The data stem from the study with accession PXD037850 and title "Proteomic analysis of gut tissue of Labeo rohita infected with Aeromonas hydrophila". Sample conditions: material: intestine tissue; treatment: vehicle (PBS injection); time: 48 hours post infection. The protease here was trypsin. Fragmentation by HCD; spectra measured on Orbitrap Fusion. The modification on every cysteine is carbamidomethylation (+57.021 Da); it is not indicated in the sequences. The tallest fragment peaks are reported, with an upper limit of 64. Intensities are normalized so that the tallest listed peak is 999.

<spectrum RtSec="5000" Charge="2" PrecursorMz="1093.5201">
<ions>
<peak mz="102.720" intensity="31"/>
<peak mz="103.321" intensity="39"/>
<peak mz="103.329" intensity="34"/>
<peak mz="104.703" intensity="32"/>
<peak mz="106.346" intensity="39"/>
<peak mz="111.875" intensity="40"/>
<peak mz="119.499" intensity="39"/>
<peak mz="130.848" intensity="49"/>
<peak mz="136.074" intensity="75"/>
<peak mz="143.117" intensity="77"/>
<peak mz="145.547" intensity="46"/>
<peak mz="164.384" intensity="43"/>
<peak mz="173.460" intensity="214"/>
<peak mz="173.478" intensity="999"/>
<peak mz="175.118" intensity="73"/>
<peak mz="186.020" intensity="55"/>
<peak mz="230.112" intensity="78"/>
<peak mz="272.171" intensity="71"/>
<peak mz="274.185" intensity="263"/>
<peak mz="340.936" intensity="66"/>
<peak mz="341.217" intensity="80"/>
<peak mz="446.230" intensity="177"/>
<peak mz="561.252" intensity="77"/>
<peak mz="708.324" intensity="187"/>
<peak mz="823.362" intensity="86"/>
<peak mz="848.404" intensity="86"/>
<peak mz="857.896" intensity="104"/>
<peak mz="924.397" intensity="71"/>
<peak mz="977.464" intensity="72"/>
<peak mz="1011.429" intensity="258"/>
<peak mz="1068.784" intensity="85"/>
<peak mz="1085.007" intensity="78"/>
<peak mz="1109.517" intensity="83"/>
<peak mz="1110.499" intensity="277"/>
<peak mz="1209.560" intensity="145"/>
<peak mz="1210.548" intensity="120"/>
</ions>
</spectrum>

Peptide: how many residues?
20 residues long.

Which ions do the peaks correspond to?
y1 +R (175.12); y2 +V (274.19); y4 +GD (446.23); y5 +N[Deamidated] (561.25); y6 +F (708.32); y7 +D (823.36); y8 +T (924.40); y9 +S (1011.43); y10 +V (1110.50); y11 +V (1209.56); b4 (341.22); b9 (977.46); a2 (143.12); p-NH3^2 (1085.01); imm Y (136.07)

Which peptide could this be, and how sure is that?
GILGYTEDQVVSTDFN[Deamidated]GDVR (confidence 0.99)

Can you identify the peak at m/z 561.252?
The ion y5 gives the peak at m/z 561.252; it corresponds to the last 5 residues (NGDVR), charge 1+.

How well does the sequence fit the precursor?
The calculated m/z equals 1093.5160; accordingly, the error equals +3.7 ppm.

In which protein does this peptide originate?
glyceraldehyde-3-phosphate dehydrogenase (phosphorylating) (ROHU_010880, A0A498LYI7), residues 441 to 460; the same sequence is also encoded elsewhere (other genes: 3).

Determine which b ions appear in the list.
b4 and b9.